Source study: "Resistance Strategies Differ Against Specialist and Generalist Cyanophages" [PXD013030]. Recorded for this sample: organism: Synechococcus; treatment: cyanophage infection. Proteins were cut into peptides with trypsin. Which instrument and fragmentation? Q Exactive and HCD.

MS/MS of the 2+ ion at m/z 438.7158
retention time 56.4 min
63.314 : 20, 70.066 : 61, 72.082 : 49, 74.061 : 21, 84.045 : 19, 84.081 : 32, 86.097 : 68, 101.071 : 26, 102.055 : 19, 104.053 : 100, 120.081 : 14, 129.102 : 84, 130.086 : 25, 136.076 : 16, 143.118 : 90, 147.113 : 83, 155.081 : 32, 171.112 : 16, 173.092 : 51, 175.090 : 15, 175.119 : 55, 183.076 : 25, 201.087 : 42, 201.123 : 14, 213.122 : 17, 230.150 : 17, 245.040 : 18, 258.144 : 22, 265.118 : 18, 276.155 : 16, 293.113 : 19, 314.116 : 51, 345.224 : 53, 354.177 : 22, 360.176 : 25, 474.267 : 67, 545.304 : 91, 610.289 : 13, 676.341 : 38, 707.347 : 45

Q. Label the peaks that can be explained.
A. 175.12 y1, 345.22 y3, 474.27 y4, 545.30 y5, 676.34 y6, 201.09 b2, 183.08 b2-18, 314.12 b3-18, 102.06 a1, 173.09 a2, 143.12 int. AV-28, 171.11 int. AV, 72.08 imm. V, 84.05 imm. E-18, 104.05 imm. M

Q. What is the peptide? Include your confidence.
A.
- EAMAEAVR, confident, 99%

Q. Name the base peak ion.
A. The m/z 104.053 peak is imm. M, meaning the immonium ion of methionine.

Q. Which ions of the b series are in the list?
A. b2.